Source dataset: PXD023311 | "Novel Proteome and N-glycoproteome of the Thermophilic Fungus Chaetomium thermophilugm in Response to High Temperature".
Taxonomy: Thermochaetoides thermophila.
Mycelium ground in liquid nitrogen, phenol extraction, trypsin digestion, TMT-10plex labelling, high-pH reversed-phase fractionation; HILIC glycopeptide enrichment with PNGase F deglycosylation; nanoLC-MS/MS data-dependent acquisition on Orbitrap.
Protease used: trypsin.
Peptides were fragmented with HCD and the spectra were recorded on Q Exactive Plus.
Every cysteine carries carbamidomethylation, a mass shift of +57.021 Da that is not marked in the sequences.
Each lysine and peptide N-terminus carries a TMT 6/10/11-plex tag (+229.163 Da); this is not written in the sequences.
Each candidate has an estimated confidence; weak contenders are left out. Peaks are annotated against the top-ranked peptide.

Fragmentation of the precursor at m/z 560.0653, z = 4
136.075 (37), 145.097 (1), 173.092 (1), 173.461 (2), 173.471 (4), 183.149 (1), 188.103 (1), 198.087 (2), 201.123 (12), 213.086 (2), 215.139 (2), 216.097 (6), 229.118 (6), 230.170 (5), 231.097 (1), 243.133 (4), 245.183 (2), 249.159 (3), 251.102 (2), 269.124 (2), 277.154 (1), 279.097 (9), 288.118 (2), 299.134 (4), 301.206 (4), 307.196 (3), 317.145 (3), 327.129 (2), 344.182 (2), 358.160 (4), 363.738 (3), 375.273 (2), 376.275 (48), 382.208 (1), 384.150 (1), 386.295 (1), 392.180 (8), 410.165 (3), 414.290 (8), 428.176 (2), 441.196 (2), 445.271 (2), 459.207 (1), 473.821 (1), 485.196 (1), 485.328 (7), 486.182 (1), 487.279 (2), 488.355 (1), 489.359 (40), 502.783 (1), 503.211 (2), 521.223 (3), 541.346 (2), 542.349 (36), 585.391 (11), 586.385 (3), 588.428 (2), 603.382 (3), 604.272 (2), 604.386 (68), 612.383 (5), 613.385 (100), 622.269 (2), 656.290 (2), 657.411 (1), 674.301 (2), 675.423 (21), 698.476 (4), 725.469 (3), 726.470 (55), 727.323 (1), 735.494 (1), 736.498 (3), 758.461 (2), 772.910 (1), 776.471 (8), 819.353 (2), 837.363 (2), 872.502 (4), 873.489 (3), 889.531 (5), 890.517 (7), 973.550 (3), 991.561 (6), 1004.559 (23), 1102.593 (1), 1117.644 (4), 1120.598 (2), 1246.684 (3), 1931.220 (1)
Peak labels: 376.275: y1 +K; 489.359: y2 +L; 245.183: y2^2; 604.386: y3 +D; 675.423: y4 +A; 776.471: y5 +T; 890.517: y6 +N; 991.561: y7 +T; 1120.598: y8 +E; 301.206: b1 +A; 414.290: b2 +I; 485.328: b3 +A; 542.349: b4 +G; 613.385: b5 +A; 726.470: b6 +L; 889.531: b7 +Y; 1004.559: b8 +D; 1117.644: b9 +L; 1246.684: b10 +E; 657.411: y4-H2O; 758.461: y5-H2O; 872.502: y6-H2O; 873.489: y6-NH3; 973.550: y7-H2O; 487.279: y7-H2O^2; 1102.593: y8-H2O; 386.295: a2; 585.391: a5; 698.476: a6; 145.097: internal TA-CO; 173.092: internal TA; 188.103: internal TN-CO; 198.087: internal TN-H2O; 201.123: internal DL-CO; 213.086: internal ET-H2O; 215.139: internal LE-CO; 216.097: internal TN; 229.118: internal DL; 231.097: internal ET; 243.133: internal LE; 249.159: internal LY-CO; 251.102: internal YD-CO; 277.154: internal LY; 279.097: internal YD; 288.118: internal TAD; 299.134: internal TNT-H2O; 317.145: internal TNT; 344.182: internal LET; 358.160: internal DLE; 392.180: internal LYD; 459.207: internal DLET; 521.223: internal YDLE; 136.075: Imm-Y; 230.170: cleaved tag
ID: AIAGALYDLETNTADLK
Match confidence: near certain, 99%
Next best: none
Elemental formula: C94[13C]8H167N21[15N]2O32 | Matched intensity: 89% | Backbone bonds with an ion: 16 of 16 | Species: Chaetomium thermophilum | Measured neutral mass: 2236.232 Da